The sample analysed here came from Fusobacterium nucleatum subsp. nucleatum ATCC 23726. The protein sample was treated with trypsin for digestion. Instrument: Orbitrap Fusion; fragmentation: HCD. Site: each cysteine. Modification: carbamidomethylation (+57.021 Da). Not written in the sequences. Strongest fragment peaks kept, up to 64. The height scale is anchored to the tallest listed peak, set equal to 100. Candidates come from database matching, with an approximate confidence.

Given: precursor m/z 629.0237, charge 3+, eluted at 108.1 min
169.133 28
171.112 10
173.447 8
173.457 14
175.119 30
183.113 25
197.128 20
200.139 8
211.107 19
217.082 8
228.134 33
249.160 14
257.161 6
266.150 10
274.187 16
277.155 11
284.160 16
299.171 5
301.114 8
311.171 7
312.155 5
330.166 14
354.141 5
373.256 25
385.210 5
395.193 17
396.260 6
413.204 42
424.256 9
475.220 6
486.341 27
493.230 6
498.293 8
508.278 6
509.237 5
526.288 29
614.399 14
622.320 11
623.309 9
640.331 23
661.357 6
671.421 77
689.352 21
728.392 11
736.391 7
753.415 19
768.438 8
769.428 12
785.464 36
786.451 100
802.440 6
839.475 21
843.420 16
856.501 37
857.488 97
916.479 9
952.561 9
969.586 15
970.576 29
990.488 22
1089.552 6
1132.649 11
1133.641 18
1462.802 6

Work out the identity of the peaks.
175.12 is y1 | 274.19 is y2 | 373.26 is y3 | 486.34 is y4 | 614.40 is y5 | 671.42 is y6 | 785.46 is y7 | 856.50 is y8 | 969.59 is y9 | 1132.65 is y10 | 228.13 is b2 | 424.26 is b4 | 640.33 is b6 | 753.42 is b7 | 916.48 is b8 | 257.16 is y2-NH3 | 768.44 is y7-NH3 | 839.48 is y8-NH3 | 952.56 is y9-NH3 | 211.11 is b2-NH3 | 622.32 is b6-H2O | 623.31 is b6-NH3 | 736.39 is b7-NH3 | 200.14 is a2 | 396.26 is a4 | 169.13 is internal PV-CO | 197.13 is internal PV | 217.08 is internal SE | 249.16 is internal IY-CO | 266.15 is internal PVS-H2O | 277.16 is internal IY | 284.16 is internal PVS | 299.17 is internal LAN | 311.17 is internal NPV | 312.16 is internal SEI-H2O | 330.17 is internal SEI | 413.20 is internal PVSE | 493.23 is internal SEIY | 526.29 is internal PVSEI | 689.35 is internal PVSEIY

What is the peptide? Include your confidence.
LNPVSEIYLANGQLVVR
Confidence: 99%
Other candidates: -

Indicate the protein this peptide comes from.
MORN repeat protein (HMPREF0397_1393, D5RDV8), residues 102 to 118.